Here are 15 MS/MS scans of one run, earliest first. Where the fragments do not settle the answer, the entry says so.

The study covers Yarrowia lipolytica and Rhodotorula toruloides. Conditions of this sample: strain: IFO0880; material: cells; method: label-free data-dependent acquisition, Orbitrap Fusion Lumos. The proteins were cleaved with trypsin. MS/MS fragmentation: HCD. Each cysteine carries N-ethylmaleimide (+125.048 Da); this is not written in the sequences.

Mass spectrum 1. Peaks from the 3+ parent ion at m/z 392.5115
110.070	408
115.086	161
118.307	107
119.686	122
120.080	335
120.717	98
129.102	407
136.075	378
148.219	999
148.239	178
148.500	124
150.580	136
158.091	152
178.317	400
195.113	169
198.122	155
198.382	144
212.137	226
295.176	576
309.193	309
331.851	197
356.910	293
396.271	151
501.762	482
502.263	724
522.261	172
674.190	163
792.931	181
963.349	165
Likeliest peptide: no confident match

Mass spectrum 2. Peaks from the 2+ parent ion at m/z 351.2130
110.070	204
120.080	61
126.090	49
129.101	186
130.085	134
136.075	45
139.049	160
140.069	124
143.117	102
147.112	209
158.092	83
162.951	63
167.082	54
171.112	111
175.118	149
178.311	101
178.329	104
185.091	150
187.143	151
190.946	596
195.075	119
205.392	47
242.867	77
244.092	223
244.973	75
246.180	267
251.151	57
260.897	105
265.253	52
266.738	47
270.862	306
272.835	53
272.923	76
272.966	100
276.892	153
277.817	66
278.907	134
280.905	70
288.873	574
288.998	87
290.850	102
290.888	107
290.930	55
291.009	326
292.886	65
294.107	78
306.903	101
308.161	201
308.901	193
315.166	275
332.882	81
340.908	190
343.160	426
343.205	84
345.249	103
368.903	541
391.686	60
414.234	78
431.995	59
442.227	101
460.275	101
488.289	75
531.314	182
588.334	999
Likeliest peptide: LGADVVK (high)
Order not fixed by the main ion series: none
Labelled peaks: {"147.112": "y1 +K", "246.180": "y2 +V", "345.249": "y3 +V", "460.275": "y4 +D", "531.314": "y5 +A", "588.334": "y6 +G", "171.112": "b2 +LG", "129.101": "y1-H2O", "130.085": "y1-NH3", "143.117": "a2", "244.092": "internal GAD", "343.160": "internal GADV"}

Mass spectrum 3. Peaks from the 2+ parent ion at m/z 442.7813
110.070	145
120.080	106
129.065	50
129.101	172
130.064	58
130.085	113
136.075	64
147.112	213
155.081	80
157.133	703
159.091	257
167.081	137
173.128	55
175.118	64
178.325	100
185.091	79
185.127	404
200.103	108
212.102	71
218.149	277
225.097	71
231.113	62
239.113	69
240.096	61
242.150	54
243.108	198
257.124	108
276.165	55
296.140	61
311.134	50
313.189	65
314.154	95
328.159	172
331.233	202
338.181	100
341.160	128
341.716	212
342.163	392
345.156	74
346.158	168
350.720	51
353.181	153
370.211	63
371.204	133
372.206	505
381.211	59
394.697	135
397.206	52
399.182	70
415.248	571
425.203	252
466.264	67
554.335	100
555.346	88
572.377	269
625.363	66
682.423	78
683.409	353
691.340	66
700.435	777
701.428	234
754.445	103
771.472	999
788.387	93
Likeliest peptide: IAQQIIAK (high)
Order not fixed by the main ion series: Q4-I5
Labelled peaks: {"147.112": "y1 +K", "218.149": "y2 +A", "331.233": "y3 +I", "572.377": "y5 +QI", "700.435": "y6 +Q", "350.720": "y6(2+)", "771.472": "y7 +A", "185.127": "b2 +IA", "313.189": "b3 +Q", "554.335": "b5 +QI", "129.101": "y1-H2O", "130.085": "y1-NH3", "555.346": "y5-NH3", "683.409": "y6-NH3", "754.445": "y7-NH3", "157.133": "a2", "200.103": "internal AQ", "242.150": "internal QI", "257.124": "internal QQ", "328.159": "internal AQQ", "370.211": "internal QQI"}

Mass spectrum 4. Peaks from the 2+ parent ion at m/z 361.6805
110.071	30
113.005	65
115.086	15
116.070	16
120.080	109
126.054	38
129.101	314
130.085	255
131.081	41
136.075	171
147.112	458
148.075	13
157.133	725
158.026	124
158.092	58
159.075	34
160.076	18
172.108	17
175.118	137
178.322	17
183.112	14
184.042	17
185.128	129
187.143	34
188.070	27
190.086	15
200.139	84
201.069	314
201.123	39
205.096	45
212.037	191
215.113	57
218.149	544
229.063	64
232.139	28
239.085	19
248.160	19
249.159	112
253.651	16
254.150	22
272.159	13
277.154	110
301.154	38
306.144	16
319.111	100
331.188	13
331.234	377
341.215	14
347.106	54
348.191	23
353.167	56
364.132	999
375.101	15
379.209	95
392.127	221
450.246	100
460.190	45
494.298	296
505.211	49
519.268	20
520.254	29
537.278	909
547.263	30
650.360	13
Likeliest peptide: no reliable match

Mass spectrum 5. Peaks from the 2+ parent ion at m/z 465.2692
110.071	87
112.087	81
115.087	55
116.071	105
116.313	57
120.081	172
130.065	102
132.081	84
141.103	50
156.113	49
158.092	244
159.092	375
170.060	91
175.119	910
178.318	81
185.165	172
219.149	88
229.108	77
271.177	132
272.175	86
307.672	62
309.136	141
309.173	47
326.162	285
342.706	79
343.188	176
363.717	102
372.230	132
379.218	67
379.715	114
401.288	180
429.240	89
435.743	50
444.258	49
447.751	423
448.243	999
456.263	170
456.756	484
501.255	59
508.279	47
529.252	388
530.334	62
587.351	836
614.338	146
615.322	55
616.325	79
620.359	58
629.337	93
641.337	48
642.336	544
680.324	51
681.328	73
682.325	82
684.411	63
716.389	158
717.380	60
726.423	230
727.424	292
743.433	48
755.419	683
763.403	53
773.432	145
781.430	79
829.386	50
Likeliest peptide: WRGEILR (high)
Order not fixed by the main ion series: none
Labelled peaks: {"175.119": "y1 +R", "401.288": "y3 +IL", "530.334": "y4 +E", "587.351": "y5 +G", "372.230": "y6(2+) +R", "343.188": "b2 +WR", "529.252": "b4 +GE", "642.336": "b5 +I", "755.419": "b6 +L", "158.092": "y1-NH3", "271.177": "y2-NH3", "726.423": "y6-NH3", "363.717": "y6-NH3(2+)", "326.162": "b2-NH3", "501.255": "a4", "614.338": "a5", "727.424": "a6", "456.263": "parent-H2O(2+)", "456.756": "parent-NH3(2+)", "112.087": "imm R-NH3", "159.092": "imm W"}

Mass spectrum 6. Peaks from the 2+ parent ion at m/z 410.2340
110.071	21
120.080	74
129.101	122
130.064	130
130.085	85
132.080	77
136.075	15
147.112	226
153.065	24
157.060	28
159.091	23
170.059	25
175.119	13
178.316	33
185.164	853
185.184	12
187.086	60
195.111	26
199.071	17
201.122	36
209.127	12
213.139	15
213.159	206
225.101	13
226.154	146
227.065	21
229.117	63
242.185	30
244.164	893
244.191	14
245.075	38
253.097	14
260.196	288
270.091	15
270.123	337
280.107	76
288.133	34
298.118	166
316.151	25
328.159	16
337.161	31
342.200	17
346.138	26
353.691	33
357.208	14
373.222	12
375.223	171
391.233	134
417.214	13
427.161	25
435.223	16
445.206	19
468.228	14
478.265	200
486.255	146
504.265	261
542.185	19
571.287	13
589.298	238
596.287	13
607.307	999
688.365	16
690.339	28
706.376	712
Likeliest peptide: IVESFPK (high)
Order not fixed by the main ion series: none
Labelled peaks: {"147.112": "y1 +K", "244.164": "y2 +P", "391.233": "y3 +F", "478.265": "y4 +S", "607.307": "y5 +E", "706.376": "y6 +V", "353.691": "y6(2+)", "213.159": "b2 +IV", "342.200": "b3 +E", "129.101": "y1-H2O", "130.085": "y1-NH3", "226.154": "y2-H2O", "373.222": "y3-H2O", "589.298": "y5-H2O", "688.365": "y6-H2O", "185.164": "a2", "201.122": "internal VE-CO", "229.117": "internal VE", "316.151": "internal VES", "120.080": "imm F"}

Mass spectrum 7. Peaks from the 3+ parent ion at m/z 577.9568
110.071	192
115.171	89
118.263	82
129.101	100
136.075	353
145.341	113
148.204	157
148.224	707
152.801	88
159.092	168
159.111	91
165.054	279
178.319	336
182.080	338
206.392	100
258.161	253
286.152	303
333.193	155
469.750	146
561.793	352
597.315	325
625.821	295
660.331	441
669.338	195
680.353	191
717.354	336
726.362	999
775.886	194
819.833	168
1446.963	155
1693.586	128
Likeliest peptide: none found

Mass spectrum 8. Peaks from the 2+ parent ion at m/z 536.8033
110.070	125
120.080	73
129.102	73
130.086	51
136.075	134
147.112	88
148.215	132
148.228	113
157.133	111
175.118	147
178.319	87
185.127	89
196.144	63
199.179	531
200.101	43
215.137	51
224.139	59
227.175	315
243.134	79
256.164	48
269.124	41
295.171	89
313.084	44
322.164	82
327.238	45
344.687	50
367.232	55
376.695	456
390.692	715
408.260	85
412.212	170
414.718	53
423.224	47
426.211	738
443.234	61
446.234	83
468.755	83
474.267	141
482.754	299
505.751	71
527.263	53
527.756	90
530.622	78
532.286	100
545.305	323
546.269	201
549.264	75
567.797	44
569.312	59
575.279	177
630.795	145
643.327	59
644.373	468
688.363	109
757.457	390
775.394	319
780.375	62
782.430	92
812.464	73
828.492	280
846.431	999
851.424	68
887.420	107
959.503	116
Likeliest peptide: LLASLEAAER (very high)
Order not fixed by the main ion series: A7-E9
Labelled peaks: {"175.118": "y1 +R", "446.234": "y4 +AAE", "575.279": "y5 +E", "688.363": "y6 +L", "344.687": "y6(2+)", "775.394": "y7 +S", "846.431": "y8 +A", "959.503": "y9 +L", "227.175": "b2 +LL", "414.718": "y8-H2O(2+)", "367.232": "b4-H2O", "199.179": "a2"}

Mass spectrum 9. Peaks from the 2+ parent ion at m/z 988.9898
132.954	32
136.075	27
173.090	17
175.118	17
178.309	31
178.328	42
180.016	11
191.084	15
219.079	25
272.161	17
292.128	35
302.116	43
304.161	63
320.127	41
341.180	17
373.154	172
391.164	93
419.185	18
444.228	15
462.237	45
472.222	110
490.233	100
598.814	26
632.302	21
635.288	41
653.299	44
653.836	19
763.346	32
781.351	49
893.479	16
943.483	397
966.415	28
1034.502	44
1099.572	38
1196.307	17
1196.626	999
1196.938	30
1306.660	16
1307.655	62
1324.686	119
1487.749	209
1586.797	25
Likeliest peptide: unknown

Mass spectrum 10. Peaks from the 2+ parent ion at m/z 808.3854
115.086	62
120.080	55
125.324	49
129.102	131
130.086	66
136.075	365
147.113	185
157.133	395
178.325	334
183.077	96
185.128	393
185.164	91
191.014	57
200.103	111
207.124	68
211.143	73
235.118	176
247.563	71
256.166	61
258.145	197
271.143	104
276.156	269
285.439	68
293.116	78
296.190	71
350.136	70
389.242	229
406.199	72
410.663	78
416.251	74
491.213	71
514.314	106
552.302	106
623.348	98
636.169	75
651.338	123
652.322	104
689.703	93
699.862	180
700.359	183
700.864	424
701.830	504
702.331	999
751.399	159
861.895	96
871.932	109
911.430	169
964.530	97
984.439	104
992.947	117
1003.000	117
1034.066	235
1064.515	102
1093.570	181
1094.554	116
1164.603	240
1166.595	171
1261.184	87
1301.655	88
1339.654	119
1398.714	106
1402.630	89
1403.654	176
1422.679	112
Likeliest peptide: unknown

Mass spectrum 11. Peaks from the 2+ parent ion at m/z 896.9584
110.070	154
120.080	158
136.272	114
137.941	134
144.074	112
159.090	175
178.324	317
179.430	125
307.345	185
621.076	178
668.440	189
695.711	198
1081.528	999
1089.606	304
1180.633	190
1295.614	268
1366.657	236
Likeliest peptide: LALEADVPAQYEQAFK (low)
Labelled peaks: {"1081.528": "y9", "1295.614": "y11 +DV", "1366.657": "y12 +A", "120.080": "imm F"}

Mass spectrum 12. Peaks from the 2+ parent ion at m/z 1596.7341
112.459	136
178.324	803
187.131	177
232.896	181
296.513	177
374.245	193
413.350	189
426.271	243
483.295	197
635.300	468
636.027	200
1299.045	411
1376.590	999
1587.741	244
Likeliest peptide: ALLAGLGPGATGASSSGEMSTPGTGGAGEDPFDEK (low)
Labelled peaks: {"635.300": "y5", "1376.590": "y14", "1299.045": "y28(2+)", "426.271": "b5", "1587.741": "parent-H2O(2+)"}

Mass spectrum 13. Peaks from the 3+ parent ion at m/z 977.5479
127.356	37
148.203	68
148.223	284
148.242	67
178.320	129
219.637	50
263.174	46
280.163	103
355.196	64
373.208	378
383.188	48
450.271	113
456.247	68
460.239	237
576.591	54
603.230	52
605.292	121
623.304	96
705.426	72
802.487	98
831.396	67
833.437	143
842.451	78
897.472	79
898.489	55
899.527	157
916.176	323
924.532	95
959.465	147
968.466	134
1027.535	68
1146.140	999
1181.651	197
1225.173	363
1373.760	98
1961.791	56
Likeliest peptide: ALPSLSAPTSSAPSRIPTPSLPPPPPPVAK (high)
Order not fixed by the main ion series: A1-L2, P3-L5, P8-A12, P13-L21, P24-K30
Labelled peaks: {"705.426": "y7", "802.487": "y8 +P", "899.527": "y9 +P", "450.271": "y9(2+)", "924.532": "y18(2+)", "1146.140": "y23(2+)", "1181.651": "y24(2+) +A", "1225.173": "y25(2+) +S", "1373.760": "y28(2+) +PSL", "916.176": "y28(3+)", "383.188": "internal PTPS", "456.247": "internal PSLSA"}

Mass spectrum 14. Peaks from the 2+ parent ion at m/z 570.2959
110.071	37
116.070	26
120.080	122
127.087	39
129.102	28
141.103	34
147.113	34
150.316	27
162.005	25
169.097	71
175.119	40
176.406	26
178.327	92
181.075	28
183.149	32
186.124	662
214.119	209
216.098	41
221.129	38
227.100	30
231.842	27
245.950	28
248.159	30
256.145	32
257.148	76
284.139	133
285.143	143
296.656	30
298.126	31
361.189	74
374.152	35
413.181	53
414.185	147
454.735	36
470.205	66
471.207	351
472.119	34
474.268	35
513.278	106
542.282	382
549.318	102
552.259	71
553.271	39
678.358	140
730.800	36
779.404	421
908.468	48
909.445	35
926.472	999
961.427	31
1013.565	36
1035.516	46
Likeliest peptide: NVFTEFLNR (high)
Order not fixed by the main ion series: F6-N8
Labelled peaks: {"175.119": "y1 +R", "549.318": "y4 +FLN", "678.358": "y5 +E", "779.404": "y6 +T", "926.472": "y7 +F", "513.278": "y8(2+) +V", "214.119": "b2 +NV", "361.189": "b3 +F", "908.468": "y7-H2O", "909.445": "y7-NH3", "454.735": "y7-H2O(2+)", "186.124": "a2", "120.080": "imm F"}

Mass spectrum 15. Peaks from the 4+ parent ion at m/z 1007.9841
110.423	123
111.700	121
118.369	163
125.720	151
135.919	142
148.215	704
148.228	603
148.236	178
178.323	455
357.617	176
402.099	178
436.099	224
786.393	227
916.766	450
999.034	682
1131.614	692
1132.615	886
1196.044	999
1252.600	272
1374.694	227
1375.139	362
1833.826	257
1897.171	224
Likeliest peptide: no peptide assigned